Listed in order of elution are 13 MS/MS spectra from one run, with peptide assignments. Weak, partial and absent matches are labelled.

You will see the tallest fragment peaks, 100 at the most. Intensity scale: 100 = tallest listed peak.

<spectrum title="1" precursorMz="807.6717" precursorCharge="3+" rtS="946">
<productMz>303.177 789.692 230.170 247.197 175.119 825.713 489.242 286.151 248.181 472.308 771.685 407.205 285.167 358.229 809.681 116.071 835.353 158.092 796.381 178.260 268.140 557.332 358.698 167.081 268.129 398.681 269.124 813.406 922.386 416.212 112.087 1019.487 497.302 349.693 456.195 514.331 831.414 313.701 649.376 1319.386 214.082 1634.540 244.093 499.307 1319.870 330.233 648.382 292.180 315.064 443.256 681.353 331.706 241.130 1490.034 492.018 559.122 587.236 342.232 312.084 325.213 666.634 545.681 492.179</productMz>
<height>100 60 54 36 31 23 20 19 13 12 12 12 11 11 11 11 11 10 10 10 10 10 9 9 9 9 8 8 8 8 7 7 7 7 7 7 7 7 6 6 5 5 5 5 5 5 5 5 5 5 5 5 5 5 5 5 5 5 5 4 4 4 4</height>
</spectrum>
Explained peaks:
175.119 y1
303.177 y2
489.242 y4
835.353 y8
922.386 y9
358.229 b1
514.331 b2
398.681 b4++
456.195 b5++
158.092 y1-NH3
285.167 y2-H2O
286.151 y2-NH3
587.236 y5-NH3
497.302 b2-NH3
292.180 b3-H3PO4++
349.693 b4-H3PO4++
813.406 b5-H3PO4
407.205 b5-H3PO4++
330.233 a1
112.087 imm R-NH3
230.170 whole tag
Assignment: (tmt)-QRS(ph)DDESPSTSSGSSDADQR
Confidence in the match: 0.85
Close rivals: (tmt)-QRSDDES(ph)PSTSSGSSDADQR (confidence 0.10)
The doubt is over which residue is modified.
Measured neutral mass: 2419.993 Da

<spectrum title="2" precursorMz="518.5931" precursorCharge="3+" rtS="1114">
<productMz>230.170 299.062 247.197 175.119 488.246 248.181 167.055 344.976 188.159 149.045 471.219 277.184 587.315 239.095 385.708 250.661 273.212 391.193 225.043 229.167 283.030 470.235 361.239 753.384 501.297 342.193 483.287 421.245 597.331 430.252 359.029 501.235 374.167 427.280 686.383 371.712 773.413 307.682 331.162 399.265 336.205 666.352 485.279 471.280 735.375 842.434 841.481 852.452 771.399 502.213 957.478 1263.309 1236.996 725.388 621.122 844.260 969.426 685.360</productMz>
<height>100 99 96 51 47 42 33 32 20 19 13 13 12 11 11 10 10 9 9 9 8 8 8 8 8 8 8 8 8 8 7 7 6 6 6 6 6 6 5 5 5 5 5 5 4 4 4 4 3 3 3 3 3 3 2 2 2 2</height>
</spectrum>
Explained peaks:
175.119 y1
391.193 y3
488.246 y4
587.315 y5
686.383 y6
773.413 y7
250.661 b2++
307.682 b3++
374.167 y3-NH3
470.235 y4-H2O
471.219 y4-NH3
842.434 y8-H3PO4
483.287 b2-NH3
597.331 b3-NH3
342.193 b4-H3PO4++
385.708 b5-H3PO4++
230.170 whole tag
Assignment: (tmt)-NRNS(ph)SVVPSER
Confidence in the match: 0.98
Close rivals: nothing close
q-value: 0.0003 | Measured neutral mass: 1552.757 Da

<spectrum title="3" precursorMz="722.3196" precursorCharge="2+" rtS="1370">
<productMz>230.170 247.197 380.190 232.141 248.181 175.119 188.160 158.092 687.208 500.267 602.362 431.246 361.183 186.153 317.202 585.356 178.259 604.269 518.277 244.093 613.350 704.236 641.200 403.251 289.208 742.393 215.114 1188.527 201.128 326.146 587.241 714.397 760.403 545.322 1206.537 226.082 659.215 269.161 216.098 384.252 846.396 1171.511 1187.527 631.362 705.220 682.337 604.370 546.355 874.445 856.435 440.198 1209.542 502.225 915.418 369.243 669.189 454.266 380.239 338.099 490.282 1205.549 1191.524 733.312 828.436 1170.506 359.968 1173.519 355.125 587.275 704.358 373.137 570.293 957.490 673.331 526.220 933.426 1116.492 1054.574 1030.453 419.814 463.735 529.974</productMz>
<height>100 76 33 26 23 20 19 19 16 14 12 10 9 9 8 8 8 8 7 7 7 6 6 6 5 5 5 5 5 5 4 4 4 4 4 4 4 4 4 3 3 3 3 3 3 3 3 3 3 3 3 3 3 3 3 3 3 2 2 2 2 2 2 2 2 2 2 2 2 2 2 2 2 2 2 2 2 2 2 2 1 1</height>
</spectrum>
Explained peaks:
175.119 y1
232.141 y2
361.183 y3
604.269 y5
733.312 y6
846.396 y7
317.202 b1
431.246 b2
158.092 y1-NH3
215.114 y2-NH3
587.241 y5-NH3
915.418 y8-H3PO4
500.267 b3-H3PO4
613.350 b4-H3PO4
742.393 b5-H3PO4
856.435 b6-H3PO4
289.208 a1
403.251 a2
673.331 parent-H3PO4++
355.125 int(ENE-H2O)
373.137 int(ENE)
230.170 whole tag
Assignment: (tmt)-SNS(ph)LENEEGR
Confidence in the match: 0.98
Close rivals: nothing close
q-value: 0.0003 | Measured neutral mass: 1442.625 Da

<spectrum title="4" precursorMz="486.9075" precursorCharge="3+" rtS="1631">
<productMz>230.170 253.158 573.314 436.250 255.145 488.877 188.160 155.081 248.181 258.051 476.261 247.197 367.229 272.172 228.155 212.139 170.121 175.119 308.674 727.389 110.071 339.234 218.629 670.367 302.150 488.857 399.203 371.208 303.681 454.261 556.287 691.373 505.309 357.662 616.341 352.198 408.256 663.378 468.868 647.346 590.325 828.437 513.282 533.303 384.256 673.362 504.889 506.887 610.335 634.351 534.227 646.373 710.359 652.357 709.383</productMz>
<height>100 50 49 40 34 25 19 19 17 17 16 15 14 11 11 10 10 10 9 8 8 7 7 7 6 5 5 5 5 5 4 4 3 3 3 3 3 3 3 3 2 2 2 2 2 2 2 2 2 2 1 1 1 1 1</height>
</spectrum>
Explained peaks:
175.119 y1
272.172 y2
476.261 y4
573.314 y5
670.367 y6
727.389 y7
828.437 y8
367.229 b1
534.227 b2
255.145 y2-NH3
556.287 y5-NH3
710.359 y7-NH3
436.250 b2-H3PO4
218.629 b2-H3PO4++
533.303 b3-H3PO4
634.351 b4-H3PO4
357.662 b4-H2O++
691.373 b5-H3PO4
339.234 a1
302.150 int(PGF)
399.203 int(PPGF)
110.071 imm H
230.170 whole tag
Assignment: (tmt)-HS(ph)PTGPPGFPR
Confidence in the match: 0.99
Close rivals: nothing close
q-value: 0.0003 | Measured neutral mass: 1457.701 Da

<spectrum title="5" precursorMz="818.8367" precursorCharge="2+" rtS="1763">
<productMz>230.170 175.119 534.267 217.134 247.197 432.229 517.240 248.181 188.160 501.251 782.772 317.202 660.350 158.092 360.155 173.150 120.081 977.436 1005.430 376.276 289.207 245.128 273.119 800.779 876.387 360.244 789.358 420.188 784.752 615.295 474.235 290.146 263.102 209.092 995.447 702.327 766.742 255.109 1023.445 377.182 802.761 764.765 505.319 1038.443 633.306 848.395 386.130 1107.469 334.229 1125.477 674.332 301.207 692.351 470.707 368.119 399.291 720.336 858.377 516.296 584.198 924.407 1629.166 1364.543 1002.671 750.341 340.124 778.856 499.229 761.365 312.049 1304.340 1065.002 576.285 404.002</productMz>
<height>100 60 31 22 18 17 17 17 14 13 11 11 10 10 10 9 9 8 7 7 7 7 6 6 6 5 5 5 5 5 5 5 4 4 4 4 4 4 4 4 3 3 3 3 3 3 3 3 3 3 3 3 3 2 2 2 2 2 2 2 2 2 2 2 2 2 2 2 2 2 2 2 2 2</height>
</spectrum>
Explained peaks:
175.119 y1
290.146 y2
534.267 y4
750.341 y6
924.407 y8
1038.443 y10
317.202 b1
432.229 b2
158.092 y1-NH3
273.119 y2-NH3
420.188 y3-NH3
517.240 y4-NH3
1107.469 y11-H3PO4
501.251 b3-H3PO4
615.295 b5-H3PO4
702.327 b6-H3PO4
789.358 b7-H3PO4
876.387 b8-H3PO4
1005.430 b9-H3PO4
289.207 a1
360.155 int(PFD)
120.081 imm F
230.170 whole tag
Assignment: (tmt)-SDS(ph)GGSSSEPFDR
Confidence in the match: 0.80
Close rivals: (tmt)-SDSGGSS(ph)SEPFDR (confidence 0.20)
The doubt is over which residue is modified.
Measured neutral mass: 1635.659 Da

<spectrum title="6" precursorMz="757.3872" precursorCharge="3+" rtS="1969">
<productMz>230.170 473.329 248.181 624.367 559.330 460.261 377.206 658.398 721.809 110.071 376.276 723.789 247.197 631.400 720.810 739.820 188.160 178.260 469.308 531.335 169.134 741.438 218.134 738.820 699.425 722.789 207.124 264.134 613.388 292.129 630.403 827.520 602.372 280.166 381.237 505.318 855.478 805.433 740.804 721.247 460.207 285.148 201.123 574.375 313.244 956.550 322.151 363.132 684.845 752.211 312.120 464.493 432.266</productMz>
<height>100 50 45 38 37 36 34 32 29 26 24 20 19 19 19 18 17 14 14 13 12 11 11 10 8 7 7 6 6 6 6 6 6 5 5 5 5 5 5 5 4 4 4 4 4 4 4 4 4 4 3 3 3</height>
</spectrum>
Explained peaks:
376.276 y1
473.329 y2
574.375 y3
631.400 y4
827.520 y6
460.261 b2
559.330 b3
658.398 b4
805.433 b5
613.388 y4-H2O
741.438 b5-CH4SO
855.478 b6-CH4SO
432.266 a2
531.335 a3
630.403 a4
230.170 whole tag
Assignment: (tmt)-TEVVM(ox)NSQQT(ph)PVGTPK(tmt)
Confidence in the match: 0.75
Close rivals: (tmt)-TEVVM(ox)NS(ph)QQTPVGTPK(tmt) (confidence 0.20)
The doubt is over which residue is modified.
Measured neutral mass: 2269.140 Da

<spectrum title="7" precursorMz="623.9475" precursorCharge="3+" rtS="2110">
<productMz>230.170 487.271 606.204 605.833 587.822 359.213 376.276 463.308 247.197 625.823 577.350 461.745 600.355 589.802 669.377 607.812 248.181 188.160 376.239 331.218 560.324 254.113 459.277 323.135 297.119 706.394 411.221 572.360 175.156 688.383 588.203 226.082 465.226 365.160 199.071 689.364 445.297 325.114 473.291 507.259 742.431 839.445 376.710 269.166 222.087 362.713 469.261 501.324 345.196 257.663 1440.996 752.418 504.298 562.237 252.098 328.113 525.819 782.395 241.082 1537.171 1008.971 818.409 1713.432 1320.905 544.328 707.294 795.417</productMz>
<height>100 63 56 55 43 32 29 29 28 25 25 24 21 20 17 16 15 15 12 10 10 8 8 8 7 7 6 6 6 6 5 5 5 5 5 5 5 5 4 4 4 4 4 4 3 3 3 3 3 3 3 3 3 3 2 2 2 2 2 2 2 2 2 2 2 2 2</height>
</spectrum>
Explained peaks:
376.276 y1
463.308 y2
577.350 y3
706.394 y4
359.213 b1
487.271 b2
600.355 b3
445.297 y2-H2O
560.324 y3-NH3
688.383 y4-H2O
689.364 y4-NH3
818.409 y5-NH3
469.261 b2-H2O
669.377 b4-H3PO4
331.218 a1
459.277 a2
572.360 a3
230.170 whole tag
Assignment: (tmt)-EQLS(ph)TS(ph)EENSK(tmt)
Confidence in the match: 0.40
Close rivals: (tmt)-EQLS(ph)T(ph)SEENSK(tmt) (confidence 0.40); (tmt)-EQLST(ph)S(ph)EENSK(tmt) (confidence 0.15)
The doubt is over which residue is modified.
Measured neutral mass: 1868.821 Da

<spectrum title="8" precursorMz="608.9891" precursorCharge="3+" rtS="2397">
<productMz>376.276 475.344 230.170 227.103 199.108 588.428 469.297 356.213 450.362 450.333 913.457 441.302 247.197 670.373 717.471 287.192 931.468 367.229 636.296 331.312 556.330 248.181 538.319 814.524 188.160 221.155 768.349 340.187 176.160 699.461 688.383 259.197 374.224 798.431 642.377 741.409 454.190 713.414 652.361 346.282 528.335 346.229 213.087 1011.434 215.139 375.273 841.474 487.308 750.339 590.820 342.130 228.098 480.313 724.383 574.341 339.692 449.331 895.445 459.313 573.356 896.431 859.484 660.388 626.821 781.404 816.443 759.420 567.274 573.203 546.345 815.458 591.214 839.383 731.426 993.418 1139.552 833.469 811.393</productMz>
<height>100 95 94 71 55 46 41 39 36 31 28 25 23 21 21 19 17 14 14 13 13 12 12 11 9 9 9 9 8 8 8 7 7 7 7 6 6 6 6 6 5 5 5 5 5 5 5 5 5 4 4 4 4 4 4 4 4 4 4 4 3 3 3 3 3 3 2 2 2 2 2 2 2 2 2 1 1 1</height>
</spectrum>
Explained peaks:
376.276 y1
475.344 y2
588.428 y3
717.471 y4
814.524 y5
287.192 b1
454.190 b2
567.274 b3
768.349 b5
839.383 b6
1011.434 b8
699.461 y4-H2O
356.213 b2-H3PO4
469.297 b3-H3PO4
556.330 b4-H3PO4
636.296 b4-H2O
670.373 b5-H3PO4
750.339 b5-H2O
741.409 b6-H3PO4
798.431 b7-H3PO4
913.457 b8-H3PO4
993.418 b8-H2O
1139.552 b10-H3PO4
259.197 a1
811.393 a6
199.108 int(PE-CO)
213.087 int(DP)
227.103 int(PE)
340.187 int(PEI)
342.130 int(DPE)
230.170 whole tag
Assignment: (tmt)-GS(ph)LSNAGDPEIVK(tmt)
Confidence in the match: 0.99
Close rivals: nothing close
Measured neutral mass: 1823.945 Da

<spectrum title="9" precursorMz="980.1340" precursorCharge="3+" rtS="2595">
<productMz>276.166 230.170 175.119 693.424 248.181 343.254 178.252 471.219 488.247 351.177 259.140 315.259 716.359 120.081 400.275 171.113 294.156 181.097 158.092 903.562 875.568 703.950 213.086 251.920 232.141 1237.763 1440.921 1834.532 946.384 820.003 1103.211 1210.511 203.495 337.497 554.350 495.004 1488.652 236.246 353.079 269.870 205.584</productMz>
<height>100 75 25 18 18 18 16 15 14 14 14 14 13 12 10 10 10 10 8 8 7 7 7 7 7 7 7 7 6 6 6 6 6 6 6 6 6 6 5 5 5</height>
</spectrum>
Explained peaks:
175.119 y1
276.166 y2
488.247 y4
716.359 y6
343.254 b1
400.275 b2
554.350 b4
158.092 y1-NH3
259.140 y2-NH3
471.219 y4-NH3
693.424 b5-NH3
903.562 b7-NH3
315.259 a1
213.086 int(PD)
120.081 imm F
230.170 whole tag
Assignment: (tmt)-LGPGRPLPTFPTSEC(cam)TS(ph)DVEPDTR
Confidence in the match: 0.30
Close rivals: (tmt)-LGPGRPLPTFPTSEC(cam)T(ph)SDVEPDTR (confidence 0.20); (tmt)-LGPGRPLPTFPTS(ph)EC(cam)TSDVEPDTR (confidence 0.20); (tmt)-LGPGRPLPTFPT(ph)SEC(cam)TSDVEPDTR (confidence 0.10)
The doubt is over which residue is modified.
Measured neutral mass: 2937.380 Da

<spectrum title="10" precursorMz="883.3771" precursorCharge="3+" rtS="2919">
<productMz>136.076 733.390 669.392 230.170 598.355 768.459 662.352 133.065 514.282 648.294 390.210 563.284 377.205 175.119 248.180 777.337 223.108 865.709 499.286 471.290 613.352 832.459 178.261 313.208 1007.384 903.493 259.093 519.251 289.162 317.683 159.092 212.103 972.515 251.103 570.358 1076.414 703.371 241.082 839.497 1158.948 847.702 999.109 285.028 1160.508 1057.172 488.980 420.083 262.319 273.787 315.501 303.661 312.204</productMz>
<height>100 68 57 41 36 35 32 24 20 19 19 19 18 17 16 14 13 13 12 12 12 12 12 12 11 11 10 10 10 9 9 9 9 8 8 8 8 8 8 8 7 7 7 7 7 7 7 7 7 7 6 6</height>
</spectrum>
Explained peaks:
175.119 y1
289.162 y2
390.210 y3
519.251 y4
648.294 y5
777.337 y6
1007.384 y8
377.205 b1
563.284 b2
662.352 b3
733.390 b4
832.459 b5
903.493 b6
1076.414 y9-H3PO4
499.286 b2-CH4SO
598.355 b3-CH4SO
669.392 b4-CH4SO
768.459 b5-CH4SO
839.497 b6-CH4SO
972.515 b7-H2O
223.108 int(YS-CO)
241.082 int(EE-H2O)
251.103 int(YS)
259.093 int(EE)
136.076 imm Y
159.092 imm W
230.170 whole tag
Assignment: (tmt)-M(ox)WVAVASAYSYS(ph)DDEEETNR
Confidence in the match: 0.40
Close rivals: (tmt)-M(ox)WVAVAS(ph)AYSYSDDEEETNR (confidence 0.20); (tmt)-M(ox)WVAVASAY(ph)SYSDDEEETNR (confidence 0.15); (tmt)-M(ox)WVAVASAYSY(ph)SDDEEETNR (confidence 0.10)
The doubt is over which residue is modified.
Measured neutral mass: 2647.109 Da

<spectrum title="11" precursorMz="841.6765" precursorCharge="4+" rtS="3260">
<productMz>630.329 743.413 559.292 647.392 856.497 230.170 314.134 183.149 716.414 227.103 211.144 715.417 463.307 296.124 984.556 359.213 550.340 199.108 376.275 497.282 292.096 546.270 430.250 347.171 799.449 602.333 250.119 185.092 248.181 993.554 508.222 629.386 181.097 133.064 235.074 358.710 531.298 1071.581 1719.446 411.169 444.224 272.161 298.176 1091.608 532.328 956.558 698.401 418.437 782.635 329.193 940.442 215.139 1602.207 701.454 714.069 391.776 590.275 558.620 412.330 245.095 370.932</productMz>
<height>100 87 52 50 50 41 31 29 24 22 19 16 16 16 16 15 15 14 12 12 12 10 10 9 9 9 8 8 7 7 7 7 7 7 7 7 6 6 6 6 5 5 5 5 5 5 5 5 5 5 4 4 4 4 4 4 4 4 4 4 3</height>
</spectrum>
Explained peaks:
376.275 y1
463.307 y2
550.340 y3
647.392 y4
359.213 b1
430.250 b2
559.292 b3
630.329 b4
743.413 b5
856.497 b6
984.556 b7
1071.581 b8
532.328 y3-H2O
629.386 y4-H2O
716.414 y5-H3PO4
358.710 y5-H3PO4++
531.298 a3
602.333 a4
715.417 a5
956.558 a7
181.097 int(TP-H2O)
183.149 int(PI-CO)
185.092 int(SP)
199.108 int(TP)
211.144 int(PI)
215.139 int(LT)
227.103 int(PE)
235.074 int(SM(ox))
245.095 int(PM(ox))
272.161 int(GLT)
292.096 int(SM(ox)G)
296.124 int(PES-H2O)
298.176 int(SPI)
314.134 int(PES)
230.170 whole tag
Assignment: (tmt)-EAEALLQSM(ox)GLTPESPIVPPPM(ox)S(ph)PSSK(tmt)
Confidence in the match: 0.95
Close rivals: nothing close
Measured neutral mass: 3362.677 Da

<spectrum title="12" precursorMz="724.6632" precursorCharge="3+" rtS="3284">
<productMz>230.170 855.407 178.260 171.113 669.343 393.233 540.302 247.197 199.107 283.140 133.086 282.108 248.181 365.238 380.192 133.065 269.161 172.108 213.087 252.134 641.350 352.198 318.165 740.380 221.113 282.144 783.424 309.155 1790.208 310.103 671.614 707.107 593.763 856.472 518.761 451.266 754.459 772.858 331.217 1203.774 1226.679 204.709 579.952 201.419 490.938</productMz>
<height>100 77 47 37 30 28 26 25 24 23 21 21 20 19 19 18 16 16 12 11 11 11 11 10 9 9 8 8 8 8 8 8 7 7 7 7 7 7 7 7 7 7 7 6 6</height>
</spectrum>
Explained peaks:
221.113 y2
318.165 y3
393.233 b1
540.302 b2
669.343 b3
740.380 b4
855.407 b5
365.238 a1
641.350 a3
252.134 int(PPG)
283.140 int(PGQ)
380.192 int(PPGQ)
230.170 whole tag
Assignment: (tmt)-YFEADPPGQVAAS(ph)PDPTT
Confidence in the match: 0.90
Close rivals: nothing close
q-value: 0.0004 | Measured neutral mass: 2170.968 Da

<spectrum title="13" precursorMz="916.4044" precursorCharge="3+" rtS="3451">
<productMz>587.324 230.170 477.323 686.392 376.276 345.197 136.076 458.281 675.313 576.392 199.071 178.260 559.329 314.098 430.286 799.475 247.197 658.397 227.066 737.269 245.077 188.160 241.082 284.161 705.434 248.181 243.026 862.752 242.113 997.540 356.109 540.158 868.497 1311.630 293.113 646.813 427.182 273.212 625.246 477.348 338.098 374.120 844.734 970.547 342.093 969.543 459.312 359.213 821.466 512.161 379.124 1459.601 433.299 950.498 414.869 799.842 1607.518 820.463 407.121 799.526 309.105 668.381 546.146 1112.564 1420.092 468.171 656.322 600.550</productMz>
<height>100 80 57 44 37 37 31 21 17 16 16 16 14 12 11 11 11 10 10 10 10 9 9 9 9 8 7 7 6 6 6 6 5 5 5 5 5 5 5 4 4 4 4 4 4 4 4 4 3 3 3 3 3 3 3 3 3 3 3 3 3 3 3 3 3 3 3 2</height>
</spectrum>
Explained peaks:
376.276 y1
477.323 y2
576.392 y3
705.434 y4
820.463 y5
345.197 b1
458.281 b2
587.324 b3
686.392 b4
799.475 b5
459.312 y2-H2O
668.381 b4-H2O
868.497 b6-H3PO4
997.540 b7-H3PO4
1112.564 b8-H3PO4
430.286 a2
559.329 a3
658.397 a4
227.066 int(ED-H2O)
245.077 int(ED)
356.109 int(EED-H2O)
374.120 int(EED)
136.076 imm Y
230.170 whole tag
Assignment: (tmt)-DIEVLS(ph)EDTDY(ph)EEDEVTK(tmt)
Confidence in the match: 0.60
Close rivals: (tmt)-DIEVLS(ph)EDT(ph)DYEEDEVTK(tmt) (confidence 0.35)
The doubt is over which residue is modified.
Measured neutral mass: 2746.191 Da

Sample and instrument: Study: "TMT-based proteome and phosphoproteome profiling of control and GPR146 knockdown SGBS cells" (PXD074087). Sampled organism(s): Homo sapiens. The sample: strain: SGBS; material: preadipocyte cells; extract: TiO2-enriched phosphopeptides; multiplexed conditions: control and GPR146 knockdown, 3 replicates each. The proteins had been digested by trypsin. MS2 spectra: HCD, acquired on Orbitrap Fusion Lumos.